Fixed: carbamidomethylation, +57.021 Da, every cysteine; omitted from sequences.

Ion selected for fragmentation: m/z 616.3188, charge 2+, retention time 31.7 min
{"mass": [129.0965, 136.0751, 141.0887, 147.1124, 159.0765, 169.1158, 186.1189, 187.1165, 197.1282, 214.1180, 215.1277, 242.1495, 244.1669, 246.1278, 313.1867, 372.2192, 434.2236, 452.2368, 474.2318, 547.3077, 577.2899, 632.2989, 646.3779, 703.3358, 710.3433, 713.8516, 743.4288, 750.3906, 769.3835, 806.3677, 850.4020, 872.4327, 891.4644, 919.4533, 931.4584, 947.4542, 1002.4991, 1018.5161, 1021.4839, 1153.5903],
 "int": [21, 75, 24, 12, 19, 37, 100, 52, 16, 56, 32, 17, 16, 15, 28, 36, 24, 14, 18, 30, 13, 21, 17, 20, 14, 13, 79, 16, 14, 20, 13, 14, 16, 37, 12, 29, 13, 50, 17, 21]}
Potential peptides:
1. NVVLDEFGNPK (99%)
Modifications: none; Mass error: -1.1 ppm; Cleavages seen: 5 of 10; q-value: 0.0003; Precursor neutral mass: 1230.623 Da
Matched peaks: 147.1124 = y1, 214.1180 = b2, 244.1669 = y2, 313.1867 = b3, 806.3677 = y7, 919.4533 = y8, 1018.5161 = y9

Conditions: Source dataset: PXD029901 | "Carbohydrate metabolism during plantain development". The biological material was derived from Musa AAB Group. Sample conditions: material: fruit pulp; extract: phenol extraction, ammonium acetate precipitation, tryptic digest. Enzyme: trypsin. Spectra from Q Exactive.